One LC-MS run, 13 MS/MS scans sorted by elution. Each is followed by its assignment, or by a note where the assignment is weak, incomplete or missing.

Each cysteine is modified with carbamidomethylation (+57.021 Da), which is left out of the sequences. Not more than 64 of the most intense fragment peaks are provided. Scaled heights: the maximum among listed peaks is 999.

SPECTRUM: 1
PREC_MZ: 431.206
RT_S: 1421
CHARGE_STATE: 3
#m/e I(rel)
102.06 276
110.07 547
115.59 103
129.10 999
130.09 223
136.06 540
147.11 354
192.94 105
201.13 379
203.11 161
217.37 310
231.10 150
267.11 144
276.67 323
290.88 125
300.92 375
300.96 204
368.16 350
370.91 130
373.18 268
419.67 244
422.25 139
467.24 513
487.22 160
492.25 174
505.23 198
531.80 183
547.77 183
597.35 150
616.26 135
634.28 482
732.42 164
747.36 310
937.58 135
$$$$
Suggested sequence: not identified
Measured neutral mass: 1290.596 Da

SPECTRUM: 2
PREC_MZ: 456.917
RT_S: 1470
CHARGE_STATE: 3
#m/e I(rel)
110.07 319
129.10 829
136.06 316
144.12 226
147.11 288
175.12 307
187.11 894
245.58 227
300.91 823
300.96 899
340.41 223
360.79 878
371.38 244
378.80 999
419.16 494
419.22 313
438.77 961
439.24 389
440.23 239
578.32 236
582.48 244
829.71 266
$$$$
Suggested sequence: no reliable match
Measured neutral mass: 1367.729 Da

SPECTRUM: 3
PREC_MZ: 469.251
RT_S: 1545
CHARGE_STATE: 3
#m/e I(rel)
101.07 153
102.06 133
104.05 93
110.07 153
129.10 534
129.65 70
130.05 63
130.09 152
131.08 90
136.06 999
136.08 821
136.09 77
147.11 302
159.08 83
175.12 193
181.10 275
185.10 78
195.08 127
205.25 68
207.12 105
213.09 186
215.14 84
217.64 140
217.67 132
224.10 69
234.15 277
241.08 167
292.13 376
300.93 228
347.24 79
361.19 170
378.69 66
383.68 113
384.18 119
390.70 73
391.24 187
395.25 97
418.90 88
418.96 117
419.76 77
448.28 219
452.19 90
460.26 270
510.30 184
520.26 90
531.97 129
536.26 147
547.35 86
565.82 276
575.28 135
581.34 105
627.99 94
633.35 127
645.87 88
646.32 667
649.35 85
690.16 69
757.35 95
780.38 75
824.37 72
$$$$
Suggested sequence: EEQTENKVTISK - 99%
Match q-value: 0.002
Measured neutral mass: 1404.731 Da
Residues whose order the peaks leave open: E1-Q3, T4-E5, N6-K7
Ions assigned:
- Q immonium, 101.07
- a1, 102.06
- y1-H2O, 129.10
- y1-NH3, 130.09
- y1, 147.11
- y2, 234.15
- b2-H2O, 241.08
- y3, 347.24
- y7++, 395.25
- y4, 448.28
- y9++, 510.30
- y5, 547.35
- y10-NH3++, 565.82

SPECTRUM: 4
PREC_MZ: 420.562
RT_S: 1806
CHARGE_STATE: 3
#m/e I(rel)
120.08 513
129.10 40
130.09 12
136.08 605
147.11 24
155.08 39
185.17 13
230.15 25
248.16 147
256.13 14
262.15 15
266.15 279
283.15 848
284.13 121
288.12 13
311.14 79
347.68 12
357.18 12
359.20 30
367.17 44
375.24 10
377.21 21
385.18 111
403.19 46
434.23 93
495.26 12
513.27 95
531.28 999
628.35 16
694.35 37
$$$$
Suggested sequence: none found
Measured neutral mass: 1258.664 Da

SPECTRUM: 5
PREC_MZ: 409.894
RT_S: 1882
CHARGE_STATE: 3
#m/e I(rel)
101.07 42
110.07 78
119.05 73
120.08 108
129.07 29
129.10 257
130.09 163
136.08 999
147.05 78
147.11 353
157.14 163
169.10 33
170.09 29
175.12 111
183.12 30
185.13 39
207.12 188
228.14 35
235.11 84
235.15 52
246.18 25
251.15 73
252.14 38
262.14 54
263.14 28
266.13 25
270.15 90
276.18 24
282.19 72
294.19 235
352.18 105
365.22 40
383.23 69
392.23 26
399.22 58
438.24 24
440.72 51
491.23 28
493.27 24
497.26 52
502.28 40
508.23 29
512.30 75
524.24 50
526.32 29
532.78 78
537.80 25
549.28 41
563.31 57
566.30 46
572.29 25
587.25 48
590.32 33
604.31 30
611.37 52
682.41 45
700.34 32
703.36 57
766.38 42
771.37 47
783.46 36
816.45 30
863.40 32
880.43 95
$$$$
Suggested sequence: unidentified
Measured neutral mass: 1226.660 Da

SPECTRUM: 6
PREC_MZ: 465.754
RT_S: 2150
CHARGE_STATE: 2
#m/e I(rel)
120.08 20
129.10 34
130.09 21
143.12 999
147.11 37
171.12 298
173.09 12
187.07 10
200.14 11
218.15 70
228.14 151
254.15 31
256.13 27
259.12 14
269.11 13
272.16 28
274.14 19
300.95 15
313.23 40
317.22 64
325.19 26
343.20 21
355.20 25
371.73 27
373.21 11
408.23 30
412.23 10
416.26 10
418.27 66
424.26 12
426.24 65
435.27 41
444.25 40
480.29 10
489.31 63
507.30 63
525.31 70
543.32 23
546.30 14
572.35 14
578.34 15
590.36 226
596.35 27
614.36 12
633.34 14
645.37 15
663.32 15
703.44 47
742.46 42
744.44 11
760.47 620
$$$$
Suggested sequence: unknown
Measured neutral mass: 929.493 Da

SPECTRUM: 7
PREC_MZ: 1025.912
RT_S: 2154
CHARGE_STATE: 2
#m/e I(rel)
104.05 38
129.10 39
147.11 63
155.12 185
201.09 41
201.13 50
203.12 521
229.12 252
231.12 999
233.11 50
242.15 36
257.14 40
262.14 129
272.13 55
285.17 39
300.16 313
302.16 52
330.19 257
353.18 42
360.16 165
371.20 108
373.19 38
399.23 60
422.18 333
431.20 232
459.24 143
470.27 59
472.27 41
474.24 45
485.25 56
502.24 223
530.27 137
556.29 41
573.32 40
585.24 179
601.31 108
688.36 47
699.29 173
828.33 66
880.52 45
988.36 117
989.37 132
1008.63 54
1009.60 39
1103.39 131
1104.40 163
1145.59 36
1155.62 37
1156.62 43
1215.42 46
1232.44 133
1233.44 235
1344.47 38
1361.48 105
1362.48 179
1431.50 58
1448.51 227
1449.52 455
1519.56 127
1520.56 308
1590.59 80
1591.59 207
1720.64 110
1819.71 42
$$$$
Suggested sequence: none found
Measured neutral mass: 2049.809 Da

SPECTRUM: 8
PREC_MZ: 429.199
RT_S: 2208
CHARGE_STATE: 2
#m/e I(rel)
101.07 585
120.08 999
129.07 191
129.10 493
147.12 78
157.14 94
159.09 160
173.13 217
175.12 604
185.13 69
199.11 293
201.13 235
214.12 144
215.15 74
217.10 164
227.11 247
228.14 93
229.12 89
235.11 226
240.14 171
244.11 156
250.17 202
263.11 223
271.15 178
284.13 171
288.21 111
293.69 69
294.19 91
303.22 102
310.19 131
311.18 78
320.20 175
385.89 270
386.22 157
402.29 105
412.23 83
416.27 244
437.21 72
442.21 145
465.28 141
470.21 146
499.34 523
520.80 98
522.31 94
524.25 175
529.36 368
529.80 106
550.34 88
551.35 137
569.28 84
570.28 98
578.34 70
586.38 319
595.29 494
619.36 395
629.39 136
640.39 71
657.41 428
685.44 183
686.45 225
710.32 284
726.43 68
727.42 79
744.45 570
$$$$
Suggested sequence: FDASFDR - 85%
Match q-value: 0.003
Measured neutral mass: 856.383 Da
Residues whose order the peaks leave open: S4-D6
Ions assigned:
- F immonium, 120.08
- y1, 175.12
- a2, 235.11
- b2, 263.11
- y4, 524.25
- y5, 595.29
- y6, 710.32
Probably mixed in: GAPEGWVSPVKR [z=3] - b2 129.07, y2 303.22, y3 402.29, y4 499.34, y5 586.38, y6 685.44

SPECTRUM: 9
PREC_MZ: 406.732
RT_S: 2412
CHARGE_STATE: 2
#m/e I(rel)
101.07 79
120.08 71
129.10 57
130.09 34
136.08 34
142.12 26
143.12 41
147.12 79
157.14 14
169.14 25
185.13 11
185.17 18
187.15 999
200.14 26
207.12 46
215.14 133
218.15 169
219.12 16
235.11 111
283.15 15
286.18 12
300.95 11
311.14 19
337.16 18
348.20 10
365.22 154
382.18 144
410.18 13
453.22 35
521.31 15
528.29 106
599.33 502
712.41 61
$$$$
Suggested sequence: not identified
Measured neutral mass: 811.449 Da

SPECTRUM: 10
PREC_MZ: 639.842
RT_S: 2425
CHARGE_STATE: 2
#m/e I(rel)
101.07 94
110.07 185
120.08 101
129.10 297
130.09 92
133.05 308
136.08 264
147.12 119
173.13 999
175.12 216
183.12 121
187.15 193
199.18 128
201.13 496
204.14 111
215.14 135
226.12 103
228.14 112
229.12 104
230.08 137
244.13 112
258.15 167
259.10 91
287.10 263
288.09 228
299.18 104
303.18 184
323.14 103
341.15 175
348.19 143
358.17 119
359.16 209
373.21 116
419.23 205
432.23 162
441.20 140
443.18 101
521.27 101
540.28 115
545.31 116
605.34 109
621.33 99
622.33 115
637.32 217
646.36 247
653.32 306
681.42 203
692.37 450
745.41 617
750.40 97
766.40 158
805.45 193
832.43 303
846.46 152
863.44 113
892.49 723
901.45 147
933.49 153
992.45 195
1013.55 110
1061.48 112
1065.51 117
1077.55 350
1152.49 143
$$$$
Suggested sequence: unknown
Measured neutral mass: 1277.669 Da

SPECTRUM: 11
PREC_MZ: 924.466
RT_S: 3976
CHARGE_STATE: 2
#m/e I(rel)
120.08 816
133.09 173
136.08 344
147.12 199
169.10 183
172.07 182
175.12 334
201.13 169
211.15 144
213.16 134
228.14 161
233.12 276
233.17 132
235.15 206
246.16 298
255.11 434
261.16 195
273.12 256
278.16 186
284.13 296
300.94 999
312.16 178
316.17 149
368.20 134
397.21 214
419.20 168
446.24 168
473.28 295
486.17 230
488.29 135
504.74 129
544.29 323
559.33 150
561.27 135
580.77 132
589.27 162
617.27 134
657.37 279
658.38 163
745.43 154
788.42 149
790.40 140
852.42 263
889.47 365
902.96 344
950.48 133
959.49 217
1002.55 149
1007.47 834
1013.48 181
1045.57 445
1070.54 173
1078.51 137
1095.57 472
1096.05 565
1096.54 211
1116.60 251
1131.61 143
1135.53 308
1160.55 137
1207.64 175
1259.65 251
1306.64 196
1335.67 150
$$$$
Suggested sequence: unidentified
Measured neutral mass: 1846.917 Da

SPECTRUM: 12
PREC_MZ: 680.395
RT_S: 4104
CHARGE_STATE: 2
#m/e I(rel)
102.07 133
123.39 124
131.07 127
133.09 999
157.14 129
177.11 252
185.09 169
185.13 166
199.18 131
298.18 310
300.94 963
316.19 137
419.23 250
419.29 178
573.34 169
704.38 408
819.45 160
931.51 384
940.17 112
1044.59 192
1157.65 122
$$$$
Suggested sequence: TTLLNIMGLLDR - 90%
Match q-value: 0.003
Measured neutral mass: 1358.775 Da
Residues whose order the peaks leave open: T1-L3, N5-I6, G8-R12
Ions assigned:
- b2-H2O, 185.09
- b3-H2O, 298.18
- b3, 316.19
- y5, 573.34
- y6, 704.38
- y8, 931.51
- y9, 1044.59

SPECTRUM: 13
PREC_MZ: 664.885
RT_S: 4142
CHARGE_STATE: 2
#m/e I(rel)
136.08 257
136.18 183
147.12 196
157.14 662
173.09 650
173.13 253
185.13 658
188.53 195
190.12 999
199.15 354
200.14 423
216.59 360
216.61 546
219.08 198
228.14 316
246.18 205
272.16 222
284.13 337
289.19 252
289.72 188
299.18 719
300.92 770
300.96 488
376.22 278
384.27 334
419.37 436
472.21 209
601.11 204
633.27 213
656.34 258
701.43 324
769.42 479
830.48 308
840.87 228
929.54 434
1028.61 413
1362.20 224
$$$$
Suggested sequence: unknown
Measured neutral mass: 1327.755 Da

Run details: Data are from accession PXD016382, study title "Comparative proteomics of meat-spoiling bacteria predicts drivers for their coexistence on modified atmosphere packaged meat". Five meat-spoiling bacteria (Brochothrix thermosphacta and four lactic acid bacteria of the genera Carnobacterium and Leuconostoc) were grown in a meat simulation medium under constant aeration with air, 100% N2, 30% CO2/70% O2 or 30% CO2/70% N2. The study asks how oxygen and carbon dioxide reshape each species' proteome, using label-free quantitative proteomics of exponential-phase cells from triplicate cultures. Sample conditions: material: bacterial cells; medium: meat simulation medium; time: exponential growth phase. Proteolytic enzyme: trypsin. Setup: Q Exactive HF-X, HCD.